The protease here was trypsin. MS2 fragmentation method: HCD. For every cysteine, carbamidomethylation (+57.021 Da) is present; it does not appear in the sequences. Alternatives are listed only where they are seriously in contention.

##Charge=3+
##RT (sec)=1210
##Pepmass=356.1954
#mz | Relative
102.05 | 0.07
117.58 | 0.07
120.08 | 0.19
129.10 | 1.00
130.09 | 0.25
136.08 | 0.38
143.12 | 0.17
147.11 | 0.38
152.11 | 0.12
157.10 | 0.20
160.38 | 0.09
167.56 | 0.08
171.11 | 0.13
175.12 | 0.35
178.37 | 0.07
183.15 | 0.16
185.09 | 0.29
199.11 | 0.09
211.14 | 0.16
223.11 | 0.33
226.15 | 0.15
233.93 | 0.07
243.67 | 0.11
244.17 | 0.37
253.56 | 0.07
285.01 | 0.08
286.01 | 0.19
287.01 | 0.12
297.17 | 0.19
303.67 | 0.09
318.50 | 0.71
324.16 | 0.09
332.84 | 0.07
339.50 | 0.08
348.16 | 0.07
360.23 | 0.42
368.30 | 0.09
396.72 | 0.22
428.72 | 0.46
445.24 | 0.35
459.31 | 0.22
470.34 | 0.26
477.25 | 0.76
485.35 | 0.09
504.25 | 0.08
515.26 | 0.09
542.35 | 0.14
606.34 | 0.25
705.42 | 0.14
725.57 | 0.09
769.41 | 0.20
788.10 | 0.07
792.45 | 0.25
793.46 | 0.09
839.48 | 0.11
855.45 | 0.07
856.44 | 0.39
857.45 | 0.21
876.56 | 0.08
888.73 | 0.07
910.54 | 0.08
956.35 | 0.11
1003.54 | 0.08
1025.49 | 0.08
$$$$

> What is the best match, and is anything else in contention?
LPSYM[Oxidation]VGKR (99%)

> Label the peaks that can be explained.
477.25 y8^2; 318.50 y8^3; 428.72 y7^2; 360.23 y3; 856.44 y7; 136.08 imm Y; 175.12 y1; 606.34 y5; 459.31 y4; 396.72 y7-64^2; 769.41 y6; 183.15 a2; 211.14 b2; 303.67 y5^2; 348.16 internal PSY